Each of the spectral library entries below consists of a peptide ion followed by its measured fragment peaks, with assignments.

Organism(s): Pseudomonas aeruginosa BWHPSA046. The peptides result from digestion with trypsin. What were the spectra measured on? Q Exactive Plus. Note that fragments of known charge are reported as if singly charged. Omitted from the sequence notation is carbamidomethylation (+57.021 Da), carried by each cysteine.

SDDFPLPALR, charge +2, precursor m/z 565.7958
84.045  112
84.082  104
86.097  944 (imm. L/I)
87.056  68
88.040  44 (imm. D)
91.058  146
101.018  25
101.072  77
102.055  65
110.071  232
120.081  333 (imm. F)
127.087  68
129.103  69
130.066  53
136.076  135
143.118  36
147.113  78
149.046  46
156.077  89
157.061  23
159.077  34
159.091  28
167.055  170
173.129  60
175.072  60 (a2)
175.087  23
175.120  97 (y1)
183.149  73
185.165  65
199.181  28
203.066  139 (b2)
215.140  33
227.114  22
227.176  24
228.134  49
235.108  39
271.176  22 (y2-NH3)
318.093  500 (b3)
333.719  24 (y6++)
361.027  30
403.232  64
419.157  45
420.994  27
437.167  25
456.293  261 (y4)
460.950  90
476.006  33
477.001  172
487.206  24
495.012  25
497.907  25
569.377  51 (y5)
601.328  42
618.914  24
650.392  27
663.370  28
666.429  1000 (y6)
719.326  28
730.364  35
755.338  50
755.830  31
813.497  55 (y7)
843.454  60
928.525  38 (y8)
Estimated confidence: 0.99